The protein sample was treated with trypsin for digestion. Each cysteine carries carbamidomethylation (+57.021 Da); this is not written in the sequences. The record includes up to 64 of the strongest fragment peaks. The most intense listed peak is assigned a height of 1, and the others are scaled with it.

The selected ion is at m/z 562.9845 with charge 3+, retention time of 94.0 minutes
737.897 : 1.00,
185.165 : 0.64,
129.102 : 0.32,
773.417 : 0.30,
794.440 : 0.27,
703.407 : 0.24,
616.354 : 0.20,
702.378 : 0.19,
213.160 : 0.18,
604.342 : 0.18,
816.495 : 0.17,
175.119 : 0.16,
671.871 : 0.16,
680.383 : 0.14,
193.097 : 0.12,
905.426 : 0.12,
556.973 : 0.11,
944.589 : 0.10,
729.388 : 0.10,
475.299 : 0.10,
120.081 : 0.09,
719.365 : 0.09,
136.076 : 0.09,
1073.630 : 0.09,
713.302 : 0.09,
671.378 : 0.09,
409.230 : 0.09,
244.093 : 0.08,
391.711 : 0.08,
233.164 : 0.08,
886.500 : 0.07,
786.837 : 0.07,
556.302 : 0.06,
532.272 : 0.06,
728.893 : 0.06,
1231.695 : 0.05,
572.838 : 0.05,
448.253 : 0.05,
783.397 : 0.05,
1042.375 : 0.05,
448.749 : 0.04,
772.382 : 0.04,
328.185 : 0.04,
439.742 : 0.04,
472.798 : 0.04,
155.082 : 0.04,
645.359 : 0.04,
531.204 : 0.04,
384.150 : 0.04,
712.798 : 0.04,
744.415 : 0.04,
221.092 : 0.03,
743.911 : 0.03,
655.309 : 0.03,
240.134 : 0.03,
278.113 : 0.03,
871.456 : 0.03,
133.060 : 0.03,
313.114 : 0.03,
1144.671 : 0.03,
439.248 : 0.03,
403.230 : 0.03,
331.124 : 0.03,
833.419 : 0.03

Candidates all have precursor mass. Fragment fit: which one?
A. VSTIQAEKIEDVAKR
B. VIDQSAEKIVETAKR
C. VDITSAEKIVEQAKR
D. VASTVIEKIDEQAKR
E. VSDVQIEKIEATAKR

B, i.e. VIDQSAEKIVETAKR. For the b and y ions, the match counts are 3 for A, 18 for B, 4 for C, 2 for D and 3 for E.

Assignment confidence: 0.99
Assigned peaks:
m/z 175.119: y1
m/z 475.299: y4
m/z 604.342: y5
m/z 703.407: y6
m/z 816.495: y7
m/z 944.589: y8
m/z 472.798: y8++
m/z 1073.630: y9
m/z 1144.671: y10
m/z 572.838: y10++
m/z 1231.695: y11
m/z 616.354: y11++
m/z 680.383: y12++
m/z 737.897: y13++
m/z 794.440: y14++
m/z 213.160: b2
m/z 328.185: b3
m/z 871.456: b8
m/z 671.378: y12-H2O++
m/z 671.871: y12-NH3++
m/z 728.893: y13-H2O++
m/z 729.388: y13-NH3++
m/z 185.165: a2
m/z 244.093: internal DQ
m/z 313.114: internal DQS-H2O
m/z 331.124: internal DQS